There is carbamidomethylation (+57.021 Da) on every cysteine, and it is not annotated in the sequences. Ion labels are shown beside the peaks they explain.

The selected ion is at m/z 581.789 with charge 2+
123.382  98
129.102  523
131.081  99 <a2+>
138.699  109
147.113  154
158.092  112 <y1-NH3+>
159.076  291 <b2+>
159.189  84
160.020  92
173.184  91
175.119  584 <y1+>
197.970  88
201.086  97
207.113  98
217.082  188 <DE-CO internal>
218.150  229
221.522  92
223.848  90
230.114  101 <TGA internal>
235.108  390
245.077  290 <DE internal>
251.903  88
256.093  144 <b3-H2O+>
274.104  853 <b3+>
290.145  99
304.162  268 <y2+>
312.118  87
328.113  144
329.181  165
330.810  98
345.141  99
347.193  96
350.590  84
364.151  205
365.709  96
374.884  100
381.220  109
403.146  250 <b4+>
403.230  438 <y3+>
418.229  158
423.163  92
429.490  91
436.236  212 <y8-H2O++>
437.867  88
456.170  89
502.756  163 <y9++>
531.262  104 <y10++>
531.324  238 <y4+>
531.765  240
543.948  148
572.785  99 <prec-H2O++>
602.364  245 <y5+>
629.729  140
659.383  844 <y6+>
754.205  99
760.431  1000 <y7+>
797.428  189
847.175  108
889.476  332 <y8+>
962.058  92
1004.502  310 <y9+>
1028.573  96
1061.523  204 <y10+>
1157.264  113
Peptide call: TGDETGAKVER
Probability: 99%
Molecular formula: C46H79N15O20
Monoisotopic mass: 1161.5626 Da
Explained intensity: 57%
Protein match: Small ribosomal subunit protein eS1 (RPS3A, P61247)
Residues: 242-252
Protein's organism: Homo sapiens
Observed mass: 1161.563 Da

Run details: Organism of origin: Homo sapiens. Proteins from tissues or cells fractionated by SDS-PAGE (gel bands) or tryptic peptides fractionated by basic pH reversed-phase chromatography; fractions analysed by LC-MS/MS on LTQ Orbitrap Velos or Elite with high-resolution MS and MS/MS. Sample details: clinical group: histologically normal; time: fetal; material: heart; extract: basic reversed-phase peptide fractionation; method: basic reversed-phase fractionation, LTQ Orbitrap Elite; fraction: 17. The experiment used HCD for fragmentation.